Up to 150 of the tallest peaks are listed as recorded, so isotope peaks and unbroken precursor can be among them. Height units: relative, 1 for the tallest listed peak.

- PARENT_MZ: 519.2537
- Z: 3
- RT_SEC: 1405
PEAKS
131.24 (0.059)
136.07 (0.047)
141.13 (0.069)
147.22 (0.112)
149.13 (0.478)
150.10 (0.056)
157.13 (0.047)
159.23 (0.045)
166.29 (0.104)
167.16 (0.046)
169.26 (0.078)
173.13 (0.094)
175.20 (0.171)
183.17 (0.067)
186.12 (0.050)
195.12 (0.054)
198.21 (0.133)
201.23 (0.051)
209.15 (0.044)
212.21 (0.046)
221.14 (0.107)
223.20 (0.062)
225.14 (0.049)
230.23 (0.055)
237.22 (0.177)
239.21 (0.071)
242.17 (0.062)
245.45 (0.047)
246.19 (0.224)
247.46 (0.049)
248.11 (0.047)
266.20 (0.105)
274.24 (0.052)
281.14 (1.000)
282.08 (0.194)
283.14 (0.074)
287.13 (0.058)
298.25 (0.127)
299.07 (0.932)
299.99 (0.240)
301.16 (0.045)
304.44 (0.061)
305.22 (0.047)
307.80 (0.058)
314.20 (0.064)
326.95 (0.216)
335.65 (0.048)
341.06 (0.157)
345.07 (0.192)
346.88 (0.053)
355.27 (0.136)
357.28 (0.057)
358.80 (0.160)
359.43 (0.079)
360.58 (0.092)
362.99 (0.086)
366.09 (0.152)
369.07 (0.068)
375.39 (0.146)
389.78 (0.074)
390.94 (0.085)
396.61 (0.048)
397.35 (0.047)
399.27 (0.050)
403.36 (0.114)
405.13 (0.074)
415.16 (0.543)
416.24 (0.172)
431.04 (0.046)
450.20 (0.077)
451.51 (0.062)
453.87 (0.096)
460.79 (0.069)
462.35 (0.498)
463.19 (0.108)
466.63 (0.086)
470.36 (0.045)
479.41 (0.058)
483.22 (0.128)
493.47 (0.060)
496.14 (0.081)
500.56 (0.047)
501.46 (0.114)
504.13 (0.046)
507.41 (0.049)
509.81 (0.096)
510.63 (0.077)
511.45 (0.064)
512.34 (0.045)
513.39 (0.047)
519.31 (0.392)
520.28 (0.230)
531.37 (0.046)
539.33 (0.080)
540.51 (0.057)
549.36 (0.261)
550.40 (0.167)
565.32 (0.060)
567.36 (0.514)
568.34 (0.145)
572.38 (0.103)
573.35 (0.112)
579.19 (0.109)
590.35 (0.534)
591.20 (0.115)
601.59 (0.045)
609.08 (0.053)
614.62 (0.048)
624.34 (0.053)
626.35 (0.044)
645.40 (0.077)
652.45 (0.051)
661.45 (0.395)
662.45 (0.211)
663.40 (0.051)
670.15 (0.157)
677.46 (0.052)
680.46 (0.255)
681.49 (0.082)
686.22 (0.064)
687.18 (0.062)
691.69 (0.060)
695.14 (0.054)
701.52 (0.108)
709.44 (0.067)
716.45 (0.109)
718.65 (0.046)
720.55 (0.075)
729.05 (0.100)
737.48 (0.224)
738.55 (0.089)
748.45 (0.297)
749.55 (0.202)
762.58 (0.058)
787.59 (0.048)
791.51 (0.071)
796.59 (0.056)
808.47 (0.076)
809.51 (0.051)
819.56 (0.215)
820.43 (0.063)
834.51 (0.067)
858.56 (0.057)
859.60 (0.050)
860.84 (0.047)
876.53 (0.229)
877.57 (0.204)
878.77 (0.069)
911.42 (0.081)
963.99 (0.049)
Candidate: VHESNIGASAQSEAR (0.99)
Modified residues: none
Formula: C62H102N22O25
Explained intensity: 28%
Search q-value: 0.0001
Protein match: Phenylalanine--tRNA ligase beta subunit (pheT, Q9RRX5)
Species: Deinococcus radiodurans
Measured neutral mass: 1554.739 Da
Residues whose order the peaks leave open: E3-N5
Peak assignments:
175.20 → y(1)
237.22 → b(2)
246.19 → y(2)
375.39 → y(3)
462.35 → y(4)
463.19 → y(4) isotope
549.36 → b(5)-H2O
567.36 → b(5)
568.34 → b(5) isotope
572.38 → y(5)-H2O
573.35 → y(5)-NH3
590.35 → y(5)
591.20 → y(5) isotope
661.45 → y(6)
680.46 → b(6)
681.49 → b(6) isotope
729.05 → y(14)++
737.48 → b(7)
738.55 → b(7) isotope
748.45 → y(7)
808.47 → b(8)
809.51 → b(8) isotope
819.56 → y(8)
820.43 → y(8) isotope
876.53 → y(9)

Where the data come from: The digest was prepared with trypsin. How were the ions fragmented? By HCD. MS2 resolution: low (0.5 m/z tolerance).